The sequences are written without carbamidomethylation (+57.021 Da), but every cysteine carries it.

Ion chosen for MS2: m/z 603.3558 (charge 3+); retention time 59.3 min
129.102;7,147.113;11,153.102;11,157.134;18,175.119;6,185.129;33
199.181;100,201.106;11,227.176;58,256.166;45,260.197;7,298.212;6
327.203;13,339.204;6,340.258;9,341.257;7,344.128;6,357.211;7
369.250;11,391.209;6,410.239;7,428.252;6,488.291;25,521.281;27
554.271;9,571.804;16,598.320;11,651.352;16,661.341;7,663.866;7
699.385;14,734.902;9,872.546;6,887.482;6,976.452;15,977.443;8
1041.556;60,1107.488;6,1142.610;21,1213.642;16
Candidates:
1) IIIAALATPGHVYPMLK	very strong
PTMs: none | Chemical formula: C86H142N20O20S | Monoisotopic mass: 1807.0430 Da | Error: +1.4 ppm | Matched intensity: 85% | Bonds covered: 12 of 16 | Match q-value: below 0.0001 | From protein: Glycosyltransferase (GPY51_00300, A0A6L9JIB6) | Residues: 4-20 | Species: Photorhabdus laumondii | Observed mass: 1807.046 Da | Stretches of unproven order: P9-G10, H11-V12, P14-M15
Assignments: 129.102: y1-H2O; 147.113: y1; 157.134: internal IA-CO; 185.129: internal IA; 199.181: a2; 227.176: b2; 256.166: internal IAA; 260.197: y2; 298.212: internal IIA; 327.203: internal AALA; 340.258: b3; 357.211: internal ALAT; 369.250: internal IIAA; 391.209: internal PGHV; 488.291: y4; 521.281: y9^2; 554.271: internal PGHVY; 571.804: y10^2; 598.320: y11-H2O^2; 651.352: y5; 663.866: y12^2; 699.385: y13^2; 734.902: y14^2; 887.482: y7; 1041.556: y9; 1142.610: y10; 1213.642: y11

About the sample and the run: The sample comes from Photorhabdus laumondii. Digestion protease: trypsin. Instrument for these spectra: Q Exactive.